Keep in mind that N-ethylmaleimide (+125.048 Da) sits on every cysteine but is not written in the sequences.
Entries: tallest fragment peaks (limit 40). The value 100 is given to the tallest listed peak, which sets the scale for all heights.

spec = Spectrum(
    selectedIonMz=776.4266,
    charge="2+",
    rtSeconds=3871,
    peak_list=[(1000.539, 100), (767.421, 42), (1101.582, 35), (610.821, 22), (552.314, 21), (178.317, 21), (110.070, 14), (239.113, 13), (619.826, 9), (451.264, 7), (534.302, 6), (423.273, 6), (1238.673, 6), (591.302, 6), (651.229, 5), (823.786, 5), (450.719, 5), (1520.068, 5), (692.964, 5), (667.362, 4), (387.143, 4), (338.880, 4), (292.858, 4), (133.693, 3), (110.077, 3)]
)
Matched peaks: y9 at 1000.539, y10 at 1101.582, y11^2 at 619.826, b4 at 451.264, b5 at 552.314, y11-H2O^2 at 610.821, y12-H2O^2 at 667.362, b5-H2O at 534.302, a4 at 423.273, parent-H2O^2 at 767.421, int. HT at 239.113, immonium H at 110.070
Plausible peptides:
1. SLLHTPVTLANETR | 60%
2. something else | 40%

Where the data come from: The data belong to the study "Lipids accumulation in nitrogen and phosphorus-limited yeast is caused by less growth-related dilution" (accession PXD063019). Organisms in this study: Yarrowia lipolytica and Rhodotorula toruloides. The sample: strain: IFO0880; material: cells; method: label-free data-dependent acquisition, Orbitrap Fusion Lumos. The proteins were cleaved with trypsin. Frag. method: HCD.